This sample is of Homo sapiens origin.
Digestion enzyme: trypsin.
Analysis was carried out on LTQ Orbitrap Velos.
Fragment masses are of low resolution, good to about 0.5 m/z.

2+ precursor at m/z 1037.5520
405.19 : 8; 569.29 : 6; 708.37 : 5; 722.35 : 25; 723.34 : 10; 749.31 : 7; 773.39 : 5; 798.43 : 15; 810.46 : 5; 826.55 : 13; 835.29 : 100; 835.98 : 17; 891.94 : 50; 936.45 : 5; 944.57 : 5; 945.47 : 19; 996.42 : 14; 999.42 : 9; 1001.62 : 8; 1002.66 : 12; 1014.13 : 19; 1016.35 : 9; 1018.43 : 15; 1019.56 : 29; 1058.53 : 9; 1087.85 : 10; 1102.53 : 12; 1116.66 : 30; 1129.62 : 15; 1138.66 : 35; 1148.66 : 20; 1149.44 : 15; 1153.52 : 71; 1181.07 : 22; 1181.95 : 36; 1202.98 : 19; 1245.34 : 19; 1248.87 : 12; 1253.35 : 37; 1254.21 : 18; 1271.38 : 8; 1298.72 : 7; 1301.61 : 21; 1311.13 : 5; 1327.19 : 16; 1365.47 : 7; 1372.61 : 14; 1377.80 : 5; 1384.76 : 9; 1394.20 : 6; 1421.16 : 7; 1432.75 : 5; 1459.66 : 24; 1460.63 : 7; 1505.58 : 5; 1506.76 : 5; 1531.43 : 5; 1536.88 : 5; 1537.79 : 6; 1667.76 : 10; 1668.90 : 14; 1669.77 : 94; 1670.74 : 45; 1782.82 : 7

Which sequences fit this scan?
#1 YQIPLSADQLFTQSVLDK(+8.01) (confidence 99%)

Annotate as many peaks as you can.
b3+ (405.19); y5+ (569.29); b7+ (773.39); y7+ (798.43); y15-H2O++ (826.55); y15++ (835.29); y16++ (891.94); y8+ (945.47); b9-NH3+ (999.42); b9+ (1016.35); y9+ (1058.53); b10+ (1129.62); y11+ (1301.61); y12+ (1372.61); b12+ (1377.80); y13+ (1459.66); y13+ iso1 (1460.63); b13+ (1505.58); b13+ iso1 (1506.76); y15+ (1669.77); y15+ iso1 (1670.74); y16+ (1782.82)

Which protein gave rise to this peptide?
Probable helicase with zinc finger domain (HELZ, P42694), residues 432 to 449.